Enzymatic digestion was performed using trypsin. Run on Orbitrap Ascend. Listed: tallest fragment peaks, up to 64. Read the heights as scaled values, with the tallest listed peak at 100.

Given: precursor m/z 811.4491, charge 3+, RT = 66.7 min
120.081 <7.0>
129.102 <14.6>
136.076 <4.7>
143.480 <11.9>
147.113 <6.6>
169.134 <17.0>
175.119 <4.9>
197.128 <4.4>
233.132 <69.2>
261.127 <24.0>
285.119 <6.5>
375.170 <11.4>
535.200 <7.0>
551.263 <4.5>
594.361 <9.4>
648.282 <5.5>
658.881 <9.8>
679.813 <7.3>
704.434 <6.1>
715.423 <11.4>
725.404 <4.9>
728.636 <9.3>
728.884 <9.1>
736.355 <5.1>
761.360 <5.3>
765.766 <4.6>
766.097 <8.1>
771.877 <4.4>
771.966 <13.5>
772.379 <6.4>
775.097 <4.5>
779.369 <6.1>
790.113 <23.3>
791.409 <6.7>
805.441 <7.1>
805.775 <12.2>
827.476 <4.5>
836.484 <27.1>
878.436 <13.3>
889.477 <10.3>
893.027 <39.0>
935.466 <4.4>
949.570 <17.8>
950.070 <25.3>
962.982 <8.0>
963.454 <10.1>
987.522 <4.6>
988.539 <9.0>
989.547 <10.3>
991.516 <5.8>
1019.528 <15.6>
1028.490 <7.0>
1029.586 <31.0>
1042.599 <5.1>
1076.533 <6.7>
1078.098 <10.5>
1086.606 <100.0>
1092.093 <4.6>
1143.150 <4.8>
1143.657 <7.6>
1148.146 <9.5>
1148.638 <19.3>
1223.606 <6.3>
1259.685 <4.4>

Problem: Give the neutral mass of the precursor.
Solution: From (m/z − 1.00728) × 3 we get 2431.325 Da.

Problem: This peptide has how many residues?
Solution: The peptide is 21 residues long.

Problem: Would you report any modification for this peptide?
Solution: Yes. Modification list: oxidation on M1 and carbamidomethylation on C4.

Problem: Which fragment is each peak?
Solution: {"129.102": "y1-H2O", "147.113": "y1", "197.128": "b2-CH4SO", "233.132": "a2", "261.127": "b2", "375.170": "b3", "535.200": "b4", "594.361": "y11^2", "648.282": "b5", "658.881": "y12^2", "704.434": "y7", "715.423": "y13^2", "771.966": "y14^2", "790.113": "prec-CH4SO^3", "805.441": "prec-H2O^3", "805.775": "prec-NH3^3", "827.476": "y15-H2O^2", "836.484": "y15^2", "893.027": "y16^2", "949.570": "y17^2", "950.070": "y17^2 13C", "1029.586": "y18^2", "1078.098": "y19-NH3^2", "1086.606": "y19^2", "1143.150": "y20^2", "1143.657": "y20^2 13C"}

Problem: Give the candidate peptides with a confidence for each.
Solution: M[+15.9949]INC[+57.0215]LLELLELRVDTVAGTKK
P(correct): 0.99

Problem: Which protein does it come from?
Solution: Condensin complex subunit 1 (dpy-28, Q9U2M1), residues 208 to 228.

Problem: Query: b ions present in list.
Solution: b2, b3, b4 and b5.

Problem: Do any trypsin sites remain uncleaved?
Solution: missed=2; after R12 and K20.